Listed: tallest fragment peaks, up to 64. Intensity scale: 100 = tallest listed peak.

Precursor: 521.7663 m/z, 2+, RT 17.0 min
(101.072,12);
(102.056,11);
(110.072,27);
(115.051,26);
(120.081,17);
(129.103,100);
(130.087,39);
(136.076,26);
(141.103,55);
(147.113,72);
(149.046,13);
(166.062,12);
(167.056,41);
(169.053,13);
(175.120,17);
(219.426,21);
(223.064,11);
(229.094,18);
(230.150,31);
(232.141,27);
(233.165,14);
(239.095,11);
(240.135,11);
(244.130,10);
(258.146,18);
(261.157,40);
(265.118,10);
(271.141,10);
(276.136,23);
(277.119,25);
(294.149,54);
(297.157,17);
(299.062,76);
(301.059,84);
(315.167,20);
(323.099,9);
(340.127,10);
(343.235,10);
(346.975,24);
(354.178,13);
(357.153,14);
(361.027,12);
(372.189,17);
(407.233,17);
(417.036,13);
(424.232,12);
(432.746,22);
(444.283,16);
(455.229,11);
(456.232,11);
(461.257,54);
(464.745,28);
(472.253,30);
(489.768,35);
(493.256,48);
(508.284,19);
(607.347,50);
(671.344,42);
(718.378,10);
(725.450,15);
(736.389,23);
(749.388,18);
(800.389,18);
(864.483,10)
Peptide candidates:
1. K[GG]EYTLM[Oxidation]K: 99%
Formula: C45H75N11O15S
Calculated mass: 1041.5165 Da
Mass error: +1.5 ppm
Explained intensity: 38%
Protein match: Claudin domain-containing protein 1 (CLDND1, Q9NY35)
Position in protein: 242-248
Protein's organism: Homo sapiens
Residues the ladder does not order: none
Fragment assignments: 102.056 (imm E) | 129.103 (y1-H2O+) | 130.087 (y1-NH3+) | 136.076 (imm Y) | 147.113 (y1+) | 230.150 (y2-CH4SO+) | 294.149 (y2+) | 343.235 (y3-CH4SO+) | 354.178 (b2-H2O+) | 372.189 (b2+) | 407.233 (y3+) | 444.283 (y4-CH4SO+) | 489.768 (precursor-CH4SO++) | 508.284 (y4+) | 607.347 (y5-CH4SO+) | 671.344 (y5+) | 736.389 (y6-CH4SO+) | 749.388 (b5+) | 800.389 (y6+)

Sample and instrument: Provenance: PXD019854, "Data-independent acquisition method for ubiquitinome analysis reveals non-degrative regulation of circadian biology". Sample source (organism): Homo sapiens. The study develops a data-independent acquisition workflow for antibody-enriched diGly (ubiquitin remnant) peptides and applies it to TNF signaling and the circadian ubiquitinome in human cell lines. Experimental condition: strain: U2OS; material: cells; treatment: MG132 (proteasome inhibitor); dose: 10 µM; time: 4 h; medium: DMEM with 10% fetal bovine serum; extract: diGly (K-ε-GG) antibody enrichment; fraction: pool P2. Peptides were generated by digestion with trypsin. Which instrument and fragmentation? Q Exactive and HCD.